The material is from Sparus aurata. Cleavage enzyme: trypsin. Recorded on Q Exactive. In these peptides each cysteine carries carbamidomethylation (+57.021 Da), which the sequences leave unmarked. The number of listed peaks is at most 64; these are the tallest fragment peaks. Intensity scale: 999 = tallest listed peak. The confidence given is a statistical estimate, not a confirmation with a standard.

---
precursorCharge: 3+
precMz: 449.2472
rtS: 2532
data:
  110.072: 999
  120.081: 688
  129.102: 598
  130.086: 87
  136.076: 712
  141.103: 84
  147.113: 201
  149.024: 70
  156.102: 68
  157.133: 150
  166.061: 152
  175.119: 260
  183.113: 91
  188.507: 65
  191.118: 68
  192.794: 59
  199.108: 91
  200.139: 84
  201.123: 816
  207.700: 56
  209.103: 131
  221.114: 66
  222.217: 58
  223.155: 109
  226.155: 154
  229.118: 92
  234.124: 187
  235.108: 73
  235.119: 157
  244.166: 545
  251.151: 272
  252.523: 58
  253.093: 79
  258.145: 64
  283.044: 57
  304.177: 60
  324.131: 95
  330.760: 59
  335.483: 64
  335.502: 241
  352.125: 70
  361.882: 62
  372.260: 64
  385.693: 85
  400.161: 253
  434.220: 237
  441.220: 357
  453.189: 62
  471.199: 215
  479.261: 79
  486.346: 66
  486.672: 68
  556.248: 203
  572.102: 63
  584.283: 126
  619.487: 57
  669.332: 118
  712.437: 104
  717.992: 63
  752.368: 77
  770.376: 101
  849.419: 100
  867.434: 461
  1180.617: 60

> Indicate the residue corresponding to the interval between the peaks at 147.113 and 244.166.
Gap of 97.053 observed, consistent with residue mass 97.053 for proline (P).

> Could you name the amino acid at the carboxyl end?
It is lysine (K).

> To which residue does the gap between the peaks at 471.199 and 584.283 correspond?
The residue matching the gap of 113.084 is leucine or isoleucine (L/I), residue mass 113.084.

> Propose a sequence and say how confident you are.
1) FDHALYNLKPK - almost certain, 99%

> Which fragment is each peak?
y1 147.113, y2 244.166, y3 372.260, y9+++ 361.882, b3 400.161, b4 471.199, b5 584.283, y1-H2O 129.102, y1-NH3 130.086, y2-H2O 226.155, b4-H2O 453.189, a2 235.108, int DHA 324.131, imm. H 110.072, imm. F 120.081, imm. Y 136.076